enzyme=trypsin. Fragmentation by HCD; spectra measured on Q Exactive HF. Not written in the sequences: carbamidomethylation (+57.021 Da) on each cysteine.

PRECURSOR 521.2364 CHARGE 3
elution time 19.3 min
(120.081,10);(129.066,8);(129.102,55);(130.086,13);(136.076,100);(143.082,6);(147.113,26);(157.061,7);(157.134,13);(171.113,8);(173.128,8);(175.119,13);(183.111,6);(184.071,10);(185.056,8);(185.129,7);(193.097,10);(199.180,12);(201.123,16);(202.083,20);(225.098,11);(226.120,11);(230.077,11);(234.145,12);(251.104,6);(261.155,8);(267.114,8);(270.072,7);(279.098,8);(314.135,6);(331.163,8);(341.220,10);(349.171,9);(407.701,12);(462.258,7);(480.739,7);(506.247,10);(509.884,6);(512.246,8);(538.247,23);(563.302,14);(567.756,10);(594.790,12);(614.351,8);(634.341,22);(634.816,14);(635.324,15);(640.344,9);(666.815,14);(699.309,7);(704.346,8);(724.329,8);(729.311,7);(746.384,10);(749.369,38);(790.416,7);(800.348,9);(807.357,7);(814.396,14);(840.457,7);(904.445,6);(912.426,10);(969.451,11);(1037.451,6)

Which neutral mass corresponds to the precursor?
The expression (m/z − 1.00728) × 3 evaluates to 1560.687 Da.

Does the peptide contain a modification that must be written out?
Yes. To report: oxidation on M11.

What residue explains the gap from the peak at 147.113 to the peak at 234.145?
The gap equals 87.032 and corresponds to serine (S), which has a residue mass of 87.032.

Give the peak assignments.
147.113 y1 +K
234.145 y2 +S
480.739 y7^2
538.247 y8^2 +D
594.790 y9^2 +L
666.815 y11^2 +GS
724.329 y12^2 +D
230.077 b2 +ND
129.102 y1-18
130.086 y1-17
506.247 y8-64^2
634.816 y11-64^2
270.072 b3-17
202.083 a2
136.076 Imm-Y
635.324 y11-64^2 isotope

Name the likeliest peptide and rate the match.
NDGSLDRPYYM(ox)SK - 0.99